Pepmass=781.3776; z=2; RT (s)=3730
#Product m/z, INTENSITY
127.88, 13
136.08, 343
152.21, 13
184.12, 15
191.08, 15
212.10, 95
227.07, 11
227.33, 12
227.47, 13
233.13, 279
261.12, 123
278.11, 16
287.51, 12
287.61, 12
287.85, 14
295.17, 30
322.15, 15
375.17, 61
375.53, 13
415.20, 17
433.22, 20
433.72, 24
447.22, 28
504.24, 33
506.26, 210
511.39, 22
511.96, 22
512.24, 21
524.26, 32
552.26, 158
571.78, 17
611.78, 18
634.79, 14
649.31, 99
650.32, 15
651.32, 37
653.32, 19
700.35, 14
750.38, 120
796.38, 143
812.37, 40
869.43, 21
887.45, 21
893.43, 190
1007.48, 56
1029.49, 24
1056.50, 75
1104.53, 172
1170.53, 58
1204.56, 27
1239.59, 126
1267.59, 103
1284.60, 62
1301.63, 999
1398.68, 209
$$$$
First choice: YPPGPYHPFPNYI
Probability: 0.99
Modifications: none
Precursor mass error: +0.3 ppm
Explained intensity: 75%
Cleavages seen: 9 of 12
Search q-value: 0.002
Protein's organism: Homo sapiens
Residues whose order the peaks leave open: P3-G4, P10-N11, Y12-I13
Matched peaks:
* 1301.63 = y(11)
* 136.08 = imm Y
* 233.13 = a(2)
* 506.26 = y(4)
* 1398.68 = y(12)
* 552.26 = int(PGPYH)
* 1239.59 = a(11)
* 261.12 = b(2)
* 750.38 = y(6)
* 1267.59 = b(11)
* 649.31 = int(PPGPYH)
* 212.10 = int(PN)
* 1056.50 = b(9)
* 1284.60 = y(11)-NH3
* 375.17 = int(PNY)
* 812.37 = b(7)
* 651.32 = y(11)²⁺
* 295.17 = y(2)
* 887.45 = y(7)
* 512.24 = b(5)
* 653.32 = y(5)
* 415.20 = b(4)
* 278.11 = int(NY)

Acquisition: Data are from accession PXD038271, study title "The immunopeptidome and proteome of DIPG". Sample origin: Homo sapiens. The peptides went into the measurement without being digested by a protease.